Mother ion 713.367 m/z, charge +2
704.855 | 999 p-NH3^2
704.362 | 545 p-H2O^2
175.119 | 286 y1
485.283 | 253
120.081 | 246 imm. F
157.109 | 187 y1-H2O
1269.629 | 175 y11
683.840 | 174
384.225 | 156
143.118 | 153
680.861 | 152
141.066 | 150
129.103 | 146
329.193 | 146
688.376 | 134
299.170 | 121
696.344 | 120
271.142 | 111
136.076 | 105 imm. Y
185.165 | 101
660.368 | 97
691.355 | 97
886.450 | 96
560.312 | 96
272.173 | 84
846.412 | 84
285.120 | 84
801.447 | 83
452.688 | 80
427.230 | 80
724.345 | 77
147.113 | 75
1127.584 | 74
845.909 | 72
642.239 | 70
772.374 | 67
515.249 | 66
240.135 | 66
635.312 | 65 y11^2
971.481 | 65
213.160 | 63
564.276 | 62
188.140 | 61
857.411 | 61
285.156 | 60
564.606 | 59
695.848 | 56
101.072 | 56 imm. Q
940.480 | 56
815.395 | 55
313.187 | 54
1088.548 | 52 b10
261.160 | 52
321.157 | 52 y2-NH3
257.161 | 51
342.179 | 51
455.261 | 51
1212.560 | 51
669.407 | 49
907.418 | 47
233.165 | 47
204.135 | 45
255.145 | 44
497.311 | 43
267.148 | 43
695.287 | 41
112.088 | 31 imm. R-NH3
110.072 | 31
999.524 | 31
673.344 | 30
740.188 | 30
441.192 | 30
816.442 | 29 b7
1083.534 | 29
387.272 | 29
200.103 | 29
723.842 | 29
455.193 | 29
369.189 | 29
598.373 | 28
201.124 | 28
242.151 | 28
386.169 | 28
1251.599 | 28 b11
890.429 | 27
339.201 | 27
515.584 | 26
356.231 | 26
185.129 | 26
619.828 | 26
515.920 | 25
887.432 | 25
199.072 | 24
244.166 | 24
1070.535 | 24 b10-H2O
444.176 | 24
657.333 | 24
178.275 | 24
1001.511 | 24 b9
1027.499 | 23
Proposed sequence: RPLFNTSGQSYR
Estimated confidence: 0.90
Modified residues: none
Matched intensity: 35%
Bonds covered: 5 of 11
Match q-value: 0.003

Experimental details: Conditions of this sample: organism: Synechococcus; treatment: cyanophage infection. The peptides come from proteins digested with trypsin. The instrument in this experiment was Q Exactive; ions were fragmented by HCD.